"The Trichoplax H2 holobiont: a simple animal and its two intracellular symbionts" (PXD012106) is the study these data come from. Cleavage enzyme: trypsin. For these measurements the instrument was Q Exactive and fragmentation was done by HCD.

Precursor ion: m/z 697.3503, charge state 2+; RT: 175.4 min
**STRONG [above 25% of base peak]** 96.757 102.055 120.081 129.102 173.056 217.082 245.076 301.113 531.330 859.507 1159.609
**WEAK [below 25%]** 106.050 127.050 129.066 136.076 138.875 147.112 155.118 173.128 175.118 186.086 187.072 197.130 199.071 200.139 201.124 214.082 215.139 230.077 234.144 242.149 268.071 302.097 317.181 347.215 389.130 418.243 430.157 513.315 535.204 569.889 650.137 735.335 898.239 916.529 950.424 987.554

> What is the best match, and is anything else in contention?
KAAFLQSLGAGDES
Certainty: very high, 99%
Competing matches: none

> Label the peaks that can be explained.
106.050 y1, 535.204 y6, 200.139 b2, 418.243 b4, 531.330 b5, 859.507 b8, 916.529 b9, 987.554 b10, 1159.609 b12, 217.082 y2-18, 389.130 y4-18, 513.315 b5-18, 186.086 internal GAG, 242.149 internal LGA, 301.113 internal GAGD, 302.097 internal GDE, 102.055 immonium E, 120.081 immonium F